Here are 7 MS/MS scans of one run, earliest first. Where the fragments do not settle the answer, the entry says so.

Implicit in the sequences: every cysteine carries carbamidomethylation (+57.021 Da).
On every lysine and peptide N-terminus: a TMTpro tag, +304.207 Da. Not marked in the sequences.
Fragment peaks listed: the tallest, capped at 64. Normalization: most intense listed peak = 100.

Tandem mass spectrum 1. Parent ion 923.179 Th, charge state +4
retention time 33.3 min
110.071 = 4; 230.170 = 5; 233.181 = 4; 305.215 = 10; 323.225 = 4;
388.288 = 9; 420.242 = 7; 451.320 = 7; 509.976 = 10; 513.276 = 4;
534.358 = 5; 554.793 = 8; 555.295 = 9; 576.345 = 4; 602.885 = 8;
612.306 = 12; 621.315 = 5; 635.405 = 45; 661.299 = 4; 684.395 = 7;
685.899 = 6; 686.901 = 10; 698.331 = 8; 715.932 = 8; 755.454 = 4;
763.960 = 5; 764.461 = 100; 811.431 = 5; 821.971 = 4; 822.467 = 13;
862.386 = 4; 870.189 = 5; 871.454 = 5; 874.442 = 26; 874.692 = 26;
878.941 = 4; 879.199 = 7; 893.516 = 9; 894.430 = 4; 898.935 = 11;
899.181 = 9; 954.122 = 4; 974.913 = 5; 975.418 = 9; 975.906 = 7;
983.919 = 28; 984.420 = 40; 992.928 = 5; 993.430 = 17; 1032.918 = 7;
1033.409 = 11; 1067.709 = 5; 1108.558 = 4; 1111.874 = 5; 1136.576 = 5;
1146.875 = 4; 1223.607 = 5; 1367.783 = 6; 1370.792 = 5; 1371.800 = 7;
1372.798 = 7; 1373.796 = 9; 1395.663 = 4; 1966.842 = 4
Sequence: DRPHASGT(ph)DGDES(ph)EEDPPEHKPSK - fair; else DRPHAS(ph)GTDGDES(ph)EEDPPEHKPSK - speculative
Peak labels (best match): 764.461 is y8++ | 635.405 is y3 | 612.306 is b9-H3PO4++ | 509.976 is y8+++ | 305.215 is tag ion | 893.516 is internal PPEHK | 555.295 is b8-H3PO4++ isotope | 554.793 is b8-H3PO4++ | 602.885 is y5++ | 715.932 is y7++ | 698.331 is b11-H3PO4++ | 420.242 is b1 | 451.320 is y1 | 1032.918 is b16-H3PO4++ | 1067.709 is y4 | 1223.607 is b9-H3PO4 | 534.358 is y4++ | 513.276 is b7++ | 755.454 is y8-H2O++ | 1395.663 is b11-H3PO4 | 661.299 is b9++ | 110.071 is H immonium | 821.971 is y9++ | 576.345 is b2

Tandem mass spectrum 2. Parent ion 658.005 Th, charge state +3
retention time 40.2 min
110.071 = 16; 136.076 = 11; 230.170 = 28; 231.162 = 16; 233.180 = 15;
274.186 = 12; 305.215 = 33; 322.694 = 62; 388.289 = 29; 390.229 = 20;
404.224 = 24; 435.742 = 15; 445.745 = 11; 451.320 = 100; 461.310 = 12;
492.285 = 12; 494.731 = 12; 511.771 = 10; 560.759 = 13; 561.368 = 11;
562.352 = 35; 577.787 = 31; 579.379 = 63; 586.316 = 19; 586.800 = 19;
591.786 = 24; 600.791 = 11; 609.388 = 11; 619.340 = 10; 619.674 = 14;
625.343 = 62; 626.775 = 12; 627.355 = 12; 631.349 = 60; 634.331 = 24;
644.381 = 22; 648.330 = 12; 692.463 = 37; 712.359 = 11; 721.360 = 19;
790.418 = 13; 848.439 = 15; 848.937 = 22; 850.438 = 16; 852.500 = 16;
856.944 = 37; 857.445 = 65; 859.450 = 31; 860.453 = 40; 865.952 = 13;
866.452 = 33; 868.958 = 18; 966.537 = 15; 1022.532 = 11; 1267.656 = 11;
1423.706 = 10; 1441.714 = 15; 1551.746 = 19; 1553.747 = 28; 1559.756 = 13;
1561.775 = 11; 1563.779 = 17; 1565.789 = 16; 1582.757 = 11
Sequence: RNS(ph)YTNCLQK - firm
Chemical formula: C68[13C]14H137N20[15N]4O27PS
Cleavages seen: 6 of 9
Stretches of unproven order: N2-T5
Peak labels: 451.320 is y1 | 579.379 is y2 | 322.694 is b3-H3PO4++ | 625.343 is prec-H3PO4+++ | 692.463 is y3 | 562.352 is y2-NH3 | 305.215 is tag ion | 591.786 is b7-H3PO4++ | 404.224 is b4-H3PO4++ | 644.381 is b3-H3PO4 | 231.162 is b1++ | 852.500 is y4 | 966.537 is y5 | 560.759 is b6++ | 648.330 is b8-H3PO4++ | 494.731 is b5-H2O++ | 136.076 is Y immonium | 1022.532 is b6-H3PO4 | 561.368 is y2-H2O | 712.359 is b9-H3PO4++ | 1423.706 is b9-H3PO4 | 511.771 is b6-H3PO4++

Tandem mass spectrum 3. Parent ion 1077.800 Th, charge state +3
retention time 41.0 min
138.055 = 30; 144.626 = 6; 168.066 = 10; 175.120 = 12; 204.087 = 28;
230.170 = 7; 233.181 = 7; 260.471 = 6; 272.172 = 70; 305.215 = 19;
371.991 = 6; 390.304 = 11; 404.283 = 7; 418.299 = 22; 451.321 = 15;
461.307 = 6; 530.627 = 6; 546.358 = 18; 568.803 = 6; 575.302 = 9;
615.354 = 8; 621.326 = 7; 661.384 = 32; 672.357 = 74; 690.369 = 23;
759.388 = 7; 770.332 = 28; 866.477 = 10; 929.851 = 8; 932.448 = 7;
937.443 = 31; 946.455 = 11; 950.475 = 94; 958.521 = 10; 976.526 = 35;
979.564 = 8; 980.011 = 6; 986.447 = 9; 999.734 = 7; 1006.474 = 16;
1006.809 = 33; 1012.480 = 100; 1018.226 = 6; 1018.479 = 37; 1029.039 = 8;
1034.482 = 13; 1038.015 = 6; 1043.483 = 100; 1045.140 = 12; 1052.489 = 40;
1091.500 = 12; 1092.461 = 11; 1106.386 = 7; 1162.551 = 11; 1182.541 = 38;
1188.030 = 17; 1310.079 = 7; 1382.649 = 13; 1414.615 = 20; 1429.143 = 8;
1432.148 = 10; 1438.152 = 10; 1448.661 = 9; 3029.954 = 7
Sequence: LQDSSDPDTGSEEEGSSRLS(ph)PPHS(ph)PR - tentative; else LQDSSDPDTGSEEEGSS(ph)RLSPPHS(ph)PR - speculative; else LQDSSDPDTGSEEEGS(ph)SRLSPPHS(ph)PR - speculative; else LQDSSDPDTGS(ph)EEEGSSRLSPPHS(ph)PR - speculative
Peak labels (best match): 950.475 is b6 | 672.357 is y6-H3PO4 | 272.172 is y2 | 1182.541 is b20-H3PO4++ | 661.384 is b3 | 770.332 is y6 | 418.299 is b1 | 305.215 is tag ion | 546.358 is b2 | 1045.140 is prec-H3PO4+++ | 175.120 is y1 | 1091.500 is b18++ | 390.304 is a1 | 1162.551 is b8 | 575.302 is y5-H3PO4

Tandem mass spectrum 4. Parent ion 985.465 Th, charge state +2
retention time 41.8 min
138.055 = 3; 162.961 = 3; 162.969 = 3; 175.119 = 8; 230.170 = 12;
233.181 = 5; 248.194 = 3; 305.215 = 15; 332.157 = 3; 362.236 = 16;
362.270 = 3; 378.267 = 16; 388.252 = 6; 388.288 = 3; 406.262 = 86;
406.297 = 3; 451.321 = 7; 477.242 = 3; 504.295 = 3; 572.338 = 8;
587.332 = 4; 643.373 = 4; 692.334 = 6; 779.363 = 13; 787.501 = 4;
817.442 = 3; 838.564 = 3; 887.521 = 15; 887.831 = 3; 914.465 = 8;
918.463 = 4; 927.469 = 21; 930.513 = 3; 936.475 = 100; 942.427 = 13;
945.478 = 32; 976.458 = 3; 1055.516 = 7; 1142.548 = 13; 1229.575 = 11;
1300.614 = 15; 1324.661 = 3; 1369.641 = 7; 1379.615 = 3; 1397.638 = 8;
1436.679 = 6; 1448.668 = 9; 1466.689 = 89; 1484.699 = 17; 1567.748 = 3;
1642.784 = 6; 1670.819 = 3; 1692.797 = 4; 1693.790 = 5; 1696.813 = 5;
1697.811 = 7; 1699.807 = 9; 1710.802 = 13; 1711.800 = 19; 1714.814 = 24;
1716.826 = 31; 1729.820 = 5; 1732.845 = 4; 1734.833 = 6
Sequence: TPS(ph)ASSLYSGSAQSSR - good
Chemical formula: C72[13C]7H130N21[15N]2O33P
Cleavages seen: 10 of 15
Stretches of unproven order: P2-S3, G10-A12, Q13-S15
Peak labels: 936.475 is prec-H3PO4++ | 1466.689 is y15-H3PO4 | 406.262 is b1 | 378.267 is a1 | 1300.614 is y13 | 305.215 is tag ion | 779.363 is y8 | 1142.548 is y11 | 942.427 is y9 | 1229.575 is y12 | 572.338 is b3-H3PO4 | 175.119 is y1 | 1055.516 is y10 | 1369.641 is y14-H3PO4 | 692.334 is y7 | 643.373 is b4-H3PO4 | 1324.661 is b11-H3PO4 | 817.442 is b6-H3PO4 | 477.242 is y4 | 930.513 is b7-H3PO4 | 332.157 is y3-NH3 | 976.458 is prec-H2O++

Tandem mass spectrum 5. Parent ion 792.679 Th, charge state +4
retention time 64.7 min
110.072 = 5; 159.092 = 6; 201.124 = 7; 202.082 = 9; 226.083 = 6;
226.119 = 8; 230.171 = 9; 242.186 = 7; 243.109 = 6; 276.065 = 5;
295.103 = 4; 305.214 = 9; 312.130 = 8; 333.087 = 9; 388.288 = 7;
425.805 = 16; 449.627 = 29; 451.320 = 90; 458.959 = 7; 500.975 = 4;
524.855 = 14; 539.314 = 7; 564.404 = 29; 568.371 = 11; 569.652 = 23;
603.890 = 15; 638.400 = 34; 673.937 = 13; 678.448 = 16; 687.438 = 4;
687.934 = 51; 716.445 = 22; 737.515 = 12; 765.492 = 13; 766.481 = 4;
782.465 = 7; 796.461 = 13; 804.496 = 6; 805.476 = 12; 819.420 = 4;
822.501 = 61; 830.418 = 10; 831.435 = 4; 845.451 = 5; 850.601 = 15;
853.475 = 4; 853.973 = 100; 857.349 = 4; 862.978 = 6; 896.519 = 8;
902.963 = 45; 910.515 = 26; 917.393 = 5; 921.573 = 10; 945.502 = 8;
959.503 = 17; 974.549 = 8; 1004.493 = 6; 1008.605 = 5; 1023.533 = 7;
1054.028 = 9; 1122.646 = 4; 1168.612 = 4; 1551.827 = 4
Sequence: KLPTSAS(ph)VGCDIQNSVGSNIK - firm
Chemical formula: C114[13C]21H231N30[15N]6O45PS
Cleavages seen: 15 of 20
Stretches of unproven order: P3-T4, S7-C10, G17-S18
Peak labels: 853.973 is b11-H3PO4++ | 451.320 is y1 | 822.501 is y5 | 687.934 is b8-H3PO4++ | 902.963 is b11++ | 638.400 is b7-H3PO4++ | 564.404 is y2 | 910.515 is b12-H3PO4++ | 716.445 is b9-H3PO4++ | 959.503 is b12++ | 678.448 is y3 | 425.805 is b2++ | 603.890 is b6++ | 850.601 is b2 | 524.855 is b4++ | 796.461 is b10-H3PO4++ | 737.515 is b1 | 805.476 is y5-NH3 | 568.371 is b5++ | 921.573 is y6 | 202.082 is internal NS | 305.214 is tag ion | 333.087 is internal GCD | 974.549 is b13-H3PO4++ | 1023.533 is b13++ | 804.496 is y5-H2O | 243.109 is internal QN | 1008.605 is y7 | 276.065 is internal CD | 845.451 is b10++ | 1122.646 is y8

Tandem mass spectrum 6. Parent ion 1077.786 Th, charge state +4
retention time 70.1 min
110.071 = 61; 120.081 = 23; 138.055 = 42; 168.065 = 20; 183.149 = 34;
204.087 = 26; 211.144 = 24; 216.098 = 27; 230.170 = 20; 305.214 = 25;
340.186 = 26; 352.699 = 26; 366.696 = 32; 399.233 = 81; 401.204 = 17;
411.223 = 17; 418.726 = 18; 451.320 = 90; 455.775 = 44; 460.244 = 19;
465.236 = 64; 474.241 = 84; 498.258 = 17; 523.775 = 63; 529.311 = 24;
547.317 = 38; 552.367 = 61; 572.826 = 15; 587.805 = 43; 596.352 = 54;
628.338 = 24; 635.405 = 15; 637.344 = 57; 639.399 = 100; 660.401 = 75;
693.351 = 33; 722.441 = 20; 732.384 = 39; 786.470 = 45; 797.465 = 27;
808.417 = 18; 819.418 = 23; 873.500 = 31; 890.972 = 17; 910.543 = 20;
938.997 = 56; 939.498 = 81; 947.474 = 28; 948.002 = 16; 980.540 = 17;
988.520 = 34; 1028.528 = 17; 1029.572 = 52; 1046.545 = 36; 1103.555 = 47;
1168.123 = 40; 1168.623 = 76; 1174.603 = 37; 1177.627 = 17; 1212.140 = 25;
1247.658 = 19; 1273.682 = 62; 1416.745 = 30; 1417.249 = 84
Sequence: NQIHLFSEPQFQGHSQSFEETTSQIDDSFSTK - good
Chemical formula: C177[13C]14H285N45[15N]4O64
Cleavages seen: 14 of 31
Stretches of unproven order: N1-Q2, P9-I25
Peak labels: 639.399 is y3 | 451.320 is y1 | 399.233 is b4++ | 660.401 is b3 | 1273.682 is b8 | 552.367 is y2 | 110.071 is H immonium | 637.344 is b8++ | 1103.555 is y7 | 786.470 is y4 | 455.775 is b5++ | 547.317 is b2 | 988.520 is y6 | 873.500 is y5 | 797.465 is b4 | 305.214 is tag ion | 628.338 is b8-H2O++ | 529.311 is b6++ | 120.081 is F immonium | 910.543 is b5 | 808.417 is y12-H2O++ | 572.826 is b7++

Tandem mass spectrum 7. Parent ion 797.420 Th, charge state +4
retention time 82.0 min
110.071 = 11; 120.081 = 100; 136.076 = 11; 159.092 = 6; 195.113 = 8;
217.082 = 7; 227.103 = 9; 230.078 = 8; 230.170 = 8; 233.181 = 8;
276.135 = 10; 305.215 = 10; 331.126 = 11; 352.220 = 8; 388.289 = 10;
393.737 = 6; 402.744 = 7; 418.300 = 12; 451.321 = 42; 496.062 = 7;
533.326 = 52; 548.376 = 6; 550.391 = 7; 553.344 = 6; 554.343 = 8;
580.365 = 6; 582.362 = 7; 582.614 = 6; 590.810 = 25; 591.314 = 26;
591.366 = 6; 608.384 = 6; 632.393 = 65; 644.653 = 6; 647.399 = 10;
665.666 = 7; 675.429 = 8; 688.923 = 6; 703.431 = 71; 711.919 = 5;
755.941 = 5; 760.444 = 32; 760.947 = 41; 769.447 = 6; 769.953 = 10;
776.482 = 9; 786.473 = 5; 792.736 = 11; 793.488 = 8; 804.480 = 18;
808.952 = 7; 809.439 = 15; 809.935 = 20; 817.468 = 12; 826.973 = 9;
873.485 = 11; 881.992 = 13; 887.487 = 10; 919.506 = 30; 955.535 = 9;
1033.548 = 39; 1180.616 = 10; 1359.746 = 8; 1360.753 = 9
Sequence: LDVATDNFFQNPELYIRES(ph)VK - good
Chemical formula: C129[13C]14H223N30[15N]4O45P
Cleavages seen: 11 of 20
Stretches of unproven order: F9-N11, P12-S19
Peak labels: 120.081 is F immonium | 703.431 is b4 | 632.393 is b3 | 533.326 is b2 | 451.321 is y1 | 760.947 is y10-H3PO4++ isotope | 1033.548 is b7 | 760.444 is y10-H3PO4++ | 919.506 is b6 | 809.935 is y10++ isotope | 804.480 is b5 | 809.439 is y10++ | 418.300 is b1 | 817.468 is y11-H3PO4++ | 136.076 is Y immonium | 331.126 is internal TDN | 1180.616 is b8 | 647.399 is y8-H3PO4++ | 276.135 is internal FQ | 305.215 is tag ion | 227.103 is internal PE | 776.482 is a5 | 230.078 is internal DN | 217.082 is internal TD | 550.391 is y2 | 711.919 is y9-H3PO4++ | 786.473 is b5-H2O

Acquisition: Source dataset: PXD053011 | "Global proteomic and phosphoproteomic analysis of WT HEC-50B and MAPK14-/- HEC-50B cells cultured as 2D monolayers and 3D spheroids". organism=Homo sapiens. CSK lysis, reduction/alkylation, LysC/trypsin digestion, TMTpro 16plex labelling, pooling, high pH reversed-phase fractionation, Fe-NTA phosphopeptide enrichment; nanoLC on Aurora C18, 100 min gradient, Orbitrap Exploris 480 turboTMTpro, HCD. Conditions of this sample: strain: HEC-50B; material: cells; time: 12 days culture; extract: phosphopeptides (Fe-NTA enrichment); mixed conditions: wild type and MAPK14 knockout, 2D monolayer and 3D spheroid; fraction: 3. Proteins were subjected to digestion with trypsin. The measurements used Orbitrap Exploris 480 as the mass spectrometer and HCD for fragmentation.